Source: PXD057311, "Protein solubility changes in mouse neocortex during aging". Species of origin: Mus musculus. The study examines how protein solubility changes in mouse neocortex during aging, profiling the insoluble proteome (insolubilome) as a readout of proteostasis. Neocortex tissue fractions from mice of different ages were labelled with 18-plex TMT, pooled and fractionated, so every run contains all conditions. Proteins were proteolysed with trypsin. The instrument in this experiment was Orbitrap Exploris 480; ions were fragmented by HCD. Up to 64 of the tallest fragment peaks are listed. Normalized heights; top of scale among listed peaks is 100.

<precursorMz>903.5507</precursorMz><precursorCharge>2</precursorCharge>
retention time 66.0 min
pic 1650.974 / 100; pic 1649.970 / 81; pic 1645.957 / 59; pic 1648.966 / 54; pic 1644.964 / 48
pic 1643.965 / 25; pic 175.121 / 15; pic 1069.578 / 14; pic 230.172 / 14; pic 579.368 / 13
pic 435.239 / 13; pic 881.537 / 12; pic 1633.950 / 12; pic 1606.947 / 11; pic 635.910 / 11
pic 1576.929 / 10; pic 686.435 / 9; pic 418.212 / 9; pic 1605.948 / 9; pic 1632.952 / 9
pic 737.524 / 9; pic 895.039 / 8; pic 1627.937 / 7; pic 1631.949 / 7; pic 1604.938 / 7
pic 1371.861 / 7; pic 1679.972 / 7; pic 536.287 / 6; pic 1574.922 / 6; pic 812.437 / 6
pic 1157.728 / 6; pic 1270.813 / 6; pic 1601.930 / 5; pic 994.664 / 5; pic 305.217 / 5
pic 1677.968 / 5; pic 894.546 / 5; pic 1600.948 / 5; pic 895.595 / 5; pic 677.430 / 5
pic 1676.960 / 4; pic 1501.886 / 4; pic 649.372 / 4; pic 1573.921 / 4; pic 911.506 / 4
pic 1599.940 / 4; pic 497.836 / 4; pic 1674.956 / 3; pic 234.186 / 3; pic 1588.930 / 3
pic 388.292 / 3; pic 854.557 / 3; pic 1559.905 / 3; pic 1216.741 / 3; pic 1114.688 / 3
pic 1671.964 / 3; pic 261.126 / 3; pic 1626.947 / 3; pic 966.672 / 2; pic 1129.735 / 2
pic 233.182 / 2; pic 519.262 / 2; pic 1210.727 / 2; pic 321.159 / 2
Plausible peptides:
1. (tmtpro)-K(tmtpro)GTVYLTPYR 99%
Calculated mass: 1805.0697 Da
Protein match: WW domain-binding protein 2 (Wbp2, P97765)
Protein positions: 47-56
Taxon: Mus musculus
Order not fixed by the main ion series: G2-T3, P8-Y9
Fragment annotation: 175.121 -> y(1); 435.239 -> y(3); 536.287 -> y(4); 649.372 -> y(5); 812.437 -> y(6); 911.506 -> y(7); 1069.578 -> y(9); 737.524 -> b(1); 895.595 -> b(3); 994.664 -> b(4); 1157.728 -> b(5); 579.368 -> b(5)++; 1270.813 -> b(6); 635.910 -> b(6)++; 1371.861 -> b(7); 686.435 -> b(7)++; 321.159 -> y(2)-NH3; 418.212 -> y(3)-NH3; 519.262 -> y(4)-NH3; 677.430 -> b(7)-H2O++; 966.672 -> a(4); 1129.735 -> a(5); 894.546 -> parent-H2O++; 895.039 -> parent-NH3++; 305.217 -> tag ion